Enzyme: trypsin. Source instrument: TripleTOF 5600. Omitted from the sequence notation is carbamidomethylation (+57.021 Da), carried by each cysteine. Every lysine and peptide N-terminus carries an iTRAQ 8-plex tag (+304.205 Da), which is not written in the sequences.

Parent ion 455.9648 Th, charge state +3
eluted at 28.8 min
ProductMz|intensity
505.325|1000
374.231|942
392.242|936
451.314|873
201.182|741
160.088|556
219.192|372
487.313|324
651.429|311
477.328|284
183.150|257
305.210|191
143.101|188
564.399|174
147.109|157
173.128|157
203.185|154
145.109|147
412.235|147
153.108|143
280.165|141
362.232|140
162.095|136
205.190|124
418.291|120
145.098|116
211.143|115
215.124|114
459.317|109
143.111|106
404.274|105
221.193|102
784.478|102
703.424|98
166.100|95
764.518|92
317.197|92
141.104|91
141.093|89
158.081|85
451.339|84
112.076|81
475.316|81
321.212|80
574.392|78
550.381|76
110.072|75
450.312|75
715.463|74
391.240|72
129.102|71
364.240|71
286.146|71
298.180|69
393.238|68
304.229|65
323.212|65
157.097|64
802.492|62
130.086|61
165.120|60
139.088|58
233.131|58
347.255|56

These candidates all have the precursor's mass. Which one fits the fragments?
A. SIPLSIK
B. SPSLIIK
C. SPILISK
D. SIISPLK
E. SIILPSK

A
How many b and y ions match? 8 for A, 4 for B, 5 for C, 5 for D and 3 for E.

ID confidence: 99%
Explained peaks:
* 305.210 = whole tag
* 392.242 = b1
* 451.314 = y1
* 477.328 = a2
* 487.313 = b2-H2O
* 505.325 = b2
* 564.399 = y2
* 651.429 = y3
* 715.463 = b4
* 764.518 = y4
* 784.478 = b5-H2O
* 802.492 = b5